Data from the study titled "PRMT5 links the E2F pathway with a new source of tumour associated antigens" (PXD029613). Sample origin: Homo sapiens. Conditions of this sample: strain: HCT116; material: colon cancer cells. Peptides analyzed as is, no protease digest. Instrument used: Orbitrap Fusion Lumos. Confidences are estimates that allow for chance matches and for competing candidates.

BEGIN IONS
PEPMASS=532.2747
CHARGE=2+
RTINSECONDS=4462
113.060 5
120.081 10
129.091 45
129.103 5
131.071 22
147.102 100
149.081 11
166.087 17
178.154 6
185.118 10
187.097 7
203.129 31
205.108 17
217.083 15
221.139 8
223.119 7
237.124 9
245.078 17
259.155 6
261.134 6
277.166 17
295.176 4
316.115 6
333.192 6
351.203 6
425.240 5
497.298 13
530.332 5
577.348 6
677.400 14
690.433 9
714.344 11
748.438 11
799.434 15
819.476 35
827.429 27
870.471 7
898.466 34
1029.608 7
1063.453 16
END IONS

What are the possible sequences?
DEELRALAF
Match confidence: 99%

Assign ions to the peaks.
120.081 (Imm-F) | 166.087 (y1) | 217.083 (a2) | 237.124 (y2) | 245.078 (b2) | 577.348 (y5) | 690.433 (y6) | 714.344 (b6) | 799.434 (a7) | 819.476 (y7) | 827.429 (b7) | 870.471 (a8) | 898.466 (b8)

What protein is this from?
Protein furry homolog-like (FRYL, O94915), residues 589 to 597.

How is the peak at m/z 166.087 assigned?
Ion y1 is the peak at m/z 166.087: the last residue (F), charge 1+.

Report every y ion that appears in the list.
y1, y2, y5, y6 and y7.